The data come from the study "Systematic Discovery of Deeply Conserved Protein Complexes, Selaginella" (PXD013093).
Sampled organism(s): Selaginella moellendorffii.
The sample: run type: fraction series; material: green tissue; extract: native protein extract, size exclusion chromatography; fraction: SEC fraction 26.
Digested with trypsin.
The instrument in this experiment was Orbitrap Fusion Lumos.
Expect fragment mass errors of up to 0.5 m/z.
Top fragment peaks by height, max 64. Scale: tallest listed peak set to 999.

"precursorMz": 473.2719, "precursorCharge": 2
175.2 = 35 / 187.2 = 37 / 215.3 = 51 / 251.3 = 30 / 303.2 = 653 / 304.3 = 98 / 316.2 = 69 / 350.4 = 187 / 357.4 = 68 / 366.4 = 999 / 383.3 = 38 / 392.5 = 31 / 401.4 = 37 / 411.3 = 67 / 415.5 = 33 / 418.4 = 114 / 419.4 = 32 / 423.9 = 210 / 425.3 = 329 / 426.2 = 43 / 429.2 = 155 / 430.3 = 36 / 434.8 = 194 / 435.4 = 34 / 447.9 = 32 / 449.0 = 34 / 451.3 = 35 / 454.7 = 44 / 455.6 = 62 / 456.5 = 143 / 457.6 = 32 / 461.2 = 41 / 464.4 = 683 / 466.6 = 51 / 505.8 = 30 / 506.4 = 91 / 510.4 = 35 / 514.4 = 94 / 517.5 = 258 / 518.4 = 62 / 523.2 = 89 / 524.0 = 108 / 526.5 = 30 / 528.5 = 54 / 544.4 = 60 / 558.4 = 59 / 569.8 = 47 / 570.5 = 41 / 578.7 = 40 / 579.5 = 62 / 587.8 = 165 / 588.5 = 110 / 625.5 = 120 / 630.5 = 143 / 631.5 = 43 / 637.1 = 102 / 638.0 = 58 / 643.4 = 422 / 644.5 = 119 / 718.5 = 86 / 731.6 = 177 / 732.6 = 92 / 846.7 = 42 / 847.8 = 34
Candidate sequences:
#1 VDTLVDKR, probability 0.99
Formula: C40H72N12O14
Theoretical neutral mass: 944.5291 Da
Precursor mass error: +0.2 ppm
Share of listed intensity explained: 62%
Residues the ladder does not order: none
Peak assignments: 175.2 = y1; 187.2 = a2; 215.3 = b2; 303.2 = y2; 316.2 = b3; 366.4 = y6++; 411.3 = b4-H2O; 418.4 = y3; 419.4 = y3 isotope; 423.9 = y7++; 429.2 = b4; 430.3 = b4 isotope; 464.4 = parent-H2O++; 510.4 = b5-H2O; 517.5 = y4; 518.4 = y4 isotope; 528.5 = b5; 625.5 = b6-H2O; 630.5 = y5; 631.5 = y5 isotope; 643.4 = b6; 644.5 = b6 isotope; 731.6 = y6; 732.6 = y6 isotope; 846.7 = y7